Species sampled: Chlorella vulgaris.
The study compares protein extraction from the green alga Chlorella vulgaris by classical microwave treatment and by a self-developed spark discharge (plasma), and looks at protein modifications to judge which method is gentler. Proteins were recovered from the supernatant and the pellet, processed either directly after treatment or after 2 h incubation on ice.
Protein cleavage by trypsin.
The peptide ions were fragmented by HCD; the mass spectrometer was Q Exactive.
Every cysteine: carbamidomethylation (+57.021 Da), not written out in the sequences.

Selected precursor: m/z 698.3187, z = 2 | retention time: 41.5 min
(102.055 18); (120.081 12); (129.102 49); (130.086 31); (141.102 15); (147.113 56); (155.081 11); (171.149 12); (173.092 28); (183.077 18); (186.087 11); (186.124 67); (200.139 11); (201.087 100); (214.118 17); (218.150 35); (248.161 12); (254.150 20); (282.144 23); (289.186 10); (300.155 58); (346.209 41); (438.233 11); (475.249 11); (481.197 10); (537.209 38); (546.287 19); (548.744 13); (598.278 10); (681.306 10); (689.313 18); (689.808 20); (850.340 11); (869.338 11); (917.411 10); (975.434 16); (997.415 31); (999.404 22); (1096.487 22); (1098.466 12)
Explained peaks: 147.113 = y1 +K, 218.150 = y2 +A, 289.186 = y3 +A, 346.209 = y4 +G, 475.249 = y5 +E, 546.287 = y6 +A, 997.415 = y11, 1096.487 = y12 +V, 548.744 = y12(2+), 598.278 = y13(2+) +V, 201.087 = b2 +EA, 300.155 = b3 +V, 129.102 = y1-18, 130.086 = y1-17, 200.139 = y2-18, 183.077 = b2-18, 282.144 = b3-18, 438.233 = b5-18, 102.055 = a1, 173.092 = a2, 689.313 = prec-18(2+), 689.808 = prec-17(2+)
First choice: EAVVGAADDAEGAAK with a sodium ion in place of a proton (+21.982 Da); the site is not settled
P(correct): 0.90
Precursor neutral mass: 1394.623 Da